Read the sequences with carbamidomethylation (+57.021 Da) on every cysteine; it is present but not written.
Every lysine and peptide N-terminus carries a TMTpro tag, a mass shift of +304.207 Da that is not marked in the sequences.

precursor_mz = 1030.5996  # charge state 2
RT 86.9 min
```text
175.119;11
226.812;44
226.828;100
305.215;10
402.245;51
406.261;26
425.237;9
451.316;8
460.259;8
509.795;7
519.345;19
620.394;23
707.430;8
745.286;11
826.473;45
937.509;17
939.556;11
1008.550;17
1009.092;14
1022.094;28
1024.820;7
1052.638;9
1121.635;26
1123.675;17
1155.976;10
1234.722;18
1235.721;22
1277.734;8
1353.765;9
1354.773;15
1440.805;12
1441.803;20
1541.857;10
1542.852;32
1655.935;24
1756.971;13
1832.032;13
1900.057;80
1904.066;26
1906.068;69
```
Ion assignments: 175.119 [y_1 +R], 402.245 [y_3 +QV], 826.473 [y_7], 939.556 [y_8 +L], 1052.638 [y_9 +L], 1123.675 [y_10 +A], 1353.765 [y_12 +TE], 1440.805 [y_13 +S], 1541.857 [y_14 +T], 406.261 [b_1 +T], 519.345 [b_2 +I], 620.394 [b_3 +T], 707.430 [b_4 +S], 937.509 [b_6 +TE], 1008.550 [b_7 +A], 1121.635 [b_8 +L], 1234.722 [b_9 +L], 1022.094 [precursor-NH3++], 425.237 [int. PVLD], 305.215 [tag ion], 1235.721 [b_9 iso1], 1354.773 [y_12 iso1], 1441.803 [y_13 iso1]
Likeliest peptide: TITSTEALLPVLDQVR
Confidence: very strong, 99%
Formula: C85[13C]7H159N21[15N]2O29
Theoretical neutral mass: 2059.1850 Da
Explained intensity: 48%
Cleavages seen: 10 of 15
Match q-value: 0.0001
Neutral mass: 2059.185 Da

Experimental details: The proteins were cleaved with trypsin. Recorded on Orbitrap Fusion Lumos.